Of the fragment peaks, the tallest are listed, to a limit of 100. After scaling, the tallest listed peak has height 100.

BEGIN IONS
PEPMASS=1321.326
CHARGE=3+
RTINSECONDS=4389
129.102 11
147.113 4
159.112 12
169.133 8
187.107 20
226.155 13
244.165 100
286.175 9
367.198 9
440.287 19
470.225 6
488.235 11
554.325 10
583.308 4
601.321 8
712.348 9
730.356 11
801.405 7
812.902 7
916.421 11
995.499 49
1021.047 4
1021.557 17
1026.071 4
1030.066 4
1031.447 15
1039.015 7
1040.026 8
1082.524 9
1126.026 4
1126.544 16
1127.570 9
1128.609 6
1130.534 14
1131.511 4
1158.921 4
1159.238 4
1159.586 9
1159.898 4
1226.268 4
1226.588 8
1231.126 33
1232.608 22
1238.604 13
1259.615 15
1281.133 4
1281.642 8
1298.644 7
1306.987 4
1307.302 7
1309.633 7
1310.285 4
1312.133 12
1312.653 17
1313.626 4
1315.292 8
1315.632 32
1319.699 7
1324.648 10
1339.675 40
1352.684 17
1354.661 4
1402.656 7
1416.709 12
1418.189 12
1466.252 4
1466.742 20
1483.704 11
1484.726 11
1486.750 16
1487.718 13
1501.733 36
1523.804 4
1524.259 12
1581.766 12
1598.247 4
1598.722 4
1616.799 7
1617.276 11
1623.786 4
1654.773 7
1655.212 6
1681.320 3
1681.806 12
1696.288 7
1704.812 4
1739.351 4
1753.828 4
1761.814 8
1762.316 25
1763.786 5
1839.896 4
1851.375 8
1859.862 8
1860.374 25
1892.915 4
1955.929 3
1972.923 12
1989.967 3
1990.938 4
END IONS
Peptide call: SVVSDLEADDVKGSVPLSSSPPATHFPDETEITNPVPK (almost certain)
Modified residues: none; Molecular formula: C173H273N43O63; Monoisotopic mass: 3960.9480 Da; Share of listed intensity explained: 64%; Organism: Homo sapiens; Observed mass: 3960.956 Da; Residues the ladder does not order: S1-V2, S4-D5, P16-L17, P22-T24, P27-D28, E29-T33, P35-V36
Assigned peaks:
y1 147.11
y2 244.17
y4 440.29
y5 554.33
y12 1339.68
y13 1486.75
y14 1623.79
y17 1892.92
y18 1989.97
y18²⁺ 995.50
y19²⁺ 1039.02
y20²⁺ 1082.52
y21²⁺ 1126.03
y23²⁺ 1231.13
y26²⁺ 1352.68
y27²⁺ 1416.71
y28²⁺ 1466.25
y31²⁺ 1616.80
y32²⁺ 1681.32
y35³⁺ 1226.27
b2 187.11
b3 286.18
b5 488.24
b6 601.32
b7 730.36
b8 801.41
b9 916.42
b10 1031.45
b11 1130.53
b13 1315.63
b14 1402.66
b15 1501.73
b25²⁺ 1238.60
b26²⁺ 1312.13
b28²⁺ 1418.19
b33²⁺ 1704.81
b34²⁺ 1761.81
y1-H2O 129.10
y2-H2O 226.16
b5-H2O 470.23
b6-H2O 583.31
b7-H2O 712.35
b15-H2O 1483.70
b15-NH3 1484.73
b16-NH3 1581.77
b20-NH3 1955.93
b33-NH3²⁺ 1696.29
b36-NH3²⁺ 1851.38
a2 159.11
internal PPAT 367.20
b34²⁺ isotope 1762.32

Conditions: Sample species: Homo sapiens. Conditions of this sample: extract: whole proteome; method: triplex SILAC (light/medium/heavy), basic reversed-phase fractionation, Q Exactive; silac mix: light DMSO, medium lenalidomide 1 uM, heavy lenalidomide 10 uM; fraction: 01. Protein digestion was performed with trypsin. The data were collected using HCD fragmentation.